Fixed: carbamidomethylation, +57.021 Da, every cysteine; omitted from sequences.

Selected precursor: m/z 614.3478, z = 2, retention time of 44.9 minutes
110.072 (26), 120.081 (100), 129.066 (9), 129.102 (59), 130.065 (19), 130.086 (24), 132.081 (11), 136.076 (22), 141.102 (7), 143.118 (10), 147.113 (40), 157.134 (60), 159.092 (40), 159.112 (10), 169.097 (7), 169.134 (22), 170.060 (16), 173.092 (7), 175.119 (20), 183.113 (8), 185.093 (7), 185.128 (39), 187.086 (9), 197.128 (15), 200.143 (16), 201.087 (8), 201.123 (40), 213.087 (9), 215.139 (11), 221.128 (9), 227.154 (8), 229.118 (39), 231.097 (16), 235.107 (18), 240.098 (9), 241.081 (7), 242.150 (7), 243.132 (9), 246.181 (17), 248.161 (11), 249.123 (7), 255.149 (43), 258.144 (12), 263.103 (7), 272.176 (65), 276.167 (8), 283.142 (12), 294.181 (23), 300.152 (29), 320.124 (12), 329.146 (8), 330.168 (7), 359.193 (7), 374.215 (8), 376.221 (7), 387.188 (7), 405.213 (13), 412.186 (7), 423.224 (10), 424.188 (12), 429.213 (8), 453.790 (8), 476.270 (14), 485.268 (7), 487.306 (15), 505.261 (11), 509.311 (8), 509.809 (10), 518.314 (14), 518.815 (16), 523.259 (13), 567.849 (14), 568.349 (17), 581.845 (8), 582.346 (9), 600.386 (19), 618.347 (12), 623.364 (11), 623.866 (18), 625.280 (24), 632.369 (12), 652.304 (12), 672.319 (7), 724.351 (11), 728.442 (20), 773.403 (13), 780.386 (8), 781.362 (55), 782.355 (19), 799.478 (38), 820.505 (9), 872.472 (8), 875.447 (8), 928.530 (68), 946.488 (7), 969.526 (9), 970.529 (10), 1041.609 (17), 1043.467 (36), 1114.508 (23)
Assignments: 175.119 [y1 +R], 374.215 [y3 +QA], 487.306 [y4 +I], 600.386 [y5 +I], 728.442 [y6 +Q], 799.478 [y7 +A], 928.530 [y8 +E], 1041.609 [y9 +L], 429.213 [b3 +WLE], 272.176 [a2], 159.092 [imm. W]
Proposed peptide: WLEAQIIQAR (confidence 0.99)
Precursor error: +3.2 ppm
Cleavages seen: 8 of 9
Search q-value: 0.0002

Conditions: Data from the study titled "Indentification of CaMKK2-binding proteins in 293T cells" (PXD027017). The origin of the sample is Homo sapiens. The sample: strain: HEK293T; material: cells; genotype: overexpression of Flag-CaMKK2; treatment: pull-down with bait Flag-CaMKK2; extract: anti-Flag immunoprecipitate. Proteins were digested with trypsin. MS2 spectra: HCD, acquired on Q Exactive.